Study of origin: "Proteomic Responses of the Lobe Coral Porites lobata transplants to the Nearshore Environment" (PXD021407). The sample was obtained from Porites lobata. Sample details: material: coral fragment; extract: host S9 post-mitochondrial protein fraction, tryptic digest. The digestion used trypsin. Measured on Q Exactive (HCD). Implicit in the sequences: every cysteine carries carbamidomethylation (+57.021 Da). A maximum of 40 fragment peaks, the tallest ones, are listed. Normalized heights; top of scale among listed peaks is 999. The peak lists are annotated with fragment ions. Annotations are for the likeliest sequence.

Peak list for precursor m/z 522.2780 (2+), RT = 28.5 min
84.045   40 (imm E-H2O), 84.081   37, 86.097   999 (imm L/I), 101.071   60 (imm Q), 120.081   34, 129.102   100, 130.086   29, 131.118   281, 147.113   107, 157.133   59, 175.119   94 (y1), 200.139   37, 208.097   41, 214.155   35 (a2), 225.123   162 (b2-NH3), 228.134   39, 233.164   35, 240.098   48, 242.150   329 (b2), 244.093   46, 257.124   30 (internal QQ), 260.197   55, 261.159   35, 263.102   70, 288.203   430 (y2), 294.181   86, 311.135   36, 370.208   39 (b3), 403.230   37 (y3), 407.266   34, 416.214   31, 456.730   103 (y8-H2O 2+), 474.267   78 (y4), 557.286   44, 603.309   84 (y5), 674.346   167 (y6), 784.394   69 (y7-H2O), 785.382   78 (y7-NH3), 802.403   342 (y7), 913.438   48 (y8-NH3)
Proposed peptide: IQQAEADLR
Certainty: firm
PTMs: none
Error: +0.7 ppm
Share of listed intensity explained: 72%
Cleavages seen: 7 of 8
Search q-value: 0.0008
Protein match: Endophilin-B1 (PLOB_00022893, A0ABN8NLR9)
Location: 196-204
Species: Porites lobata
Precursor neutral mass: 1042.541 Da